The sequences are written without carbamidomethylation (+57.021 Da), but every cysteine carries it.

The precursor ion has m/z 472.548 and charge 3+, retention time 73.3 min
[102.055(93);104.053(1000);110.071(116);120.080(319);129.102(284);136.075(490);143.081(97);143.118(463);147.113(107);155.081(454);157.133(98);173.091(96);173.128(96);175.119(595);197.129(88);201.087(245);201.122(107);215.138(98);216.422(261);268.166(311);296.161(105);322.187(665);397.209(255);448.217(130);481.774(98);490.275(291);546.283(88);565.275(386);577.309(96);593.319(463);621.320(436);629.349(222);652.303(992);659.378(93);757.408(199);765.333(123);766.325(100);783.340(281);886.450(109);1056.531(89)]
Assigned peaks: 175.119: y1 | 322.187: y2 | 565.275: y4 | 652.303: y5 | 783.340: y6 | 201.087: b2 | 765.333: y6-18 | 766.325: y6-17 | 296.161: b3-18 | 397.209: b4-18 | 102.055: a1 | 173.091: a2 | 197.129: IT-18 internal | 215.138: IT internal | 104.053: Imm-M | 120.080: Imm-F
Interpretation: EAITSMMSNEFR
Assignment confidence: secure, 99%
Elemental formula: C58H94N16O21S2
Calculated monoisotopic mass: 1414.6221 Da
Intensity explained: 51%
Bonds covered: 6 of 11
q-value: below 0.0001

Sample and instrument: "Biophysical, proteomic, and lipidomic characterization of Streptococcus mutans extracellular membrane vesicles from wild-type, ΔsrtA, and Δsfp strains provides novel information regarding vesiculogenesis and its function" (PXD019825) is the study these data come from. The sample is from Streptococcus mutans serotype C. Recorded for this sample: material: cytoplasmic membrane; medium: Terleckyj defined medium; genotype: srtA deletion. Protein cleavage by trypsin. These spectra were measured on Q Exactive HF.